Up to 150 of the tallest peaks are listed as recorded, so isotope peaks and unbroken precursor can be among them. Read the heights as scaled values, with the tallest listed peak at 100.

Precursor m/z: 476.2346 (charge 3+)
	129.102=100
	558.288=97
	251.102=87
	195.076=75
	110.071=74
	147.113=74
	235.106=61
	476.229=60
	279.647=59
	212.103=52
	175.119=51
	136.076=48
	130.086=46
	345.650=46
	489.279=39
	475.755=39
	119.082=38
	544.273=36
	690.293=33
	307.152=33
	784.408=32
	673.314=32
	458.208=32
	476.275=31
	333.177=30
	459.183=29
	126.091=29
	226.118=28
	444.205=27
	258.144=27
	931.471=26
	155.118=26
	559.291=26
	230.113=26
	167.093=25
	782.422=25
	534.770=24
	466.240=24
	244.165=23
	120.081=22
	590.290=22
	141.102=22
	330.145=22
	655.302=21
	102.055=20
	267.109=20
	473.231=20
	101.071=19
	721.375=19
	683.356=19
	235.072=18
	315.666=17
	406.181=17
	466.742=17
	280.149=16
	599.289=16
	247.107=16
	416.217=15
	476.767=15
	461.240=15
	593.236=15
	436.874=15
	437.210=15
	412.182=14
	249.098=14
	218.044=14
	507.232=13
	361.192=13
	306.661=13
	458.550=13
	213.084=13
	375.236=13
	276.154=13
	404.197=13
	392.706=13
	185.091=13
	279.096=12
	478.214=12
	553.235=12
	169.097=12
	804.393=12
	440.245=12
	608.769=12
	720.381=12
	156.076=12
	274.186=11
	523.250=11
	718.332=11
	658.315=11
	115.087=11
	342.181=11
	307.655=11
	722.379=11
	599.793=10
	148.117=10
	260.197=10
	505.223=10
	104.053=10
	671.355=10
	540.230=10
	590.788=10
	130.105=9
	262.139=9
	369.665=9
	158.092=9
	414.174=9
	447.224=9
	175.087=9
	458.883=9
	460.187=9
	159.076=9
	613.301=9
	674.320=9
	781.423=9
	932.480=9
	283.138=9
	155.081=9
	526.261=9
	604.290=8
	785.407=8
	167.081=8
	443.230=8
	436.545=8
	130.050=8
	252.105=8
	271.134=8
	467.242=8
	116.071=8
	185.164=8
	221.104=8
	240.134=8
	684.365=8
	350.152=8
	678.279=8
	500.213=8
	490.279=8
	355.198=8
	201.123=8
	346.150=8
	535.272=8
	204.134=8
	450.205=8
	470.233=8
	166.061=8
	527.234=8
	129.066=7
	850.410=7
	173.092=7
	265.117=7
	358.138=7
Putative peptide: TQEHFTH(cam)NTVR (confidence 90%)
Modifications: carbamidomethylation on H7
Monoisotopic mass: 1425.6749 Da
Share of listed intensity explained: 25%
Species: Mus musculus
Order taken from the database: T1-Q2
Interpreted peaks: {"101.071": "immonium Q", "102.055": "immonium E", "110.071": "immonium H", "120.081": "immonium F", "158.092": "y1-NH3", "175.119": "y1", "212.103": "b2-H2O", "213.084": "b2-NH3", "230.113": "b2", "274.186": "y2", "333.177": "y5-H2O++", "342.181": "y5++", "375.236": "y3", "392.706": "y6++", "414.174": "internal-EHF", "466.240": "y7++", "466.742": "y7++ iso1", "467.242": "y7++ iso2", "470.233": "prec-H2O+++", "476.229": "prec+++", "489.279": "y4", "490.279": "y4 iso1", "526.261": "y8-NH3++", "534.770": "y8++", "535.272": "y8++ iso1", "590.290": "y9-H2O++", "590.788": "y9-H2O++ iso1", "599.289": "y9++", "599.793": "y9++ iso1", "683.356": "y5", "684.365": "y5 iso1", "784.408": "y6", "785.407": "y6 iso1", "931.471": "y7", "932.480": "y7 iso1"}

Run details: Organism of origin: Mus musculus. Sample conditions: genotype: wild type. Protease: trypsin. Fragmentation by HCD; spectra measured on Q Exactive Plus.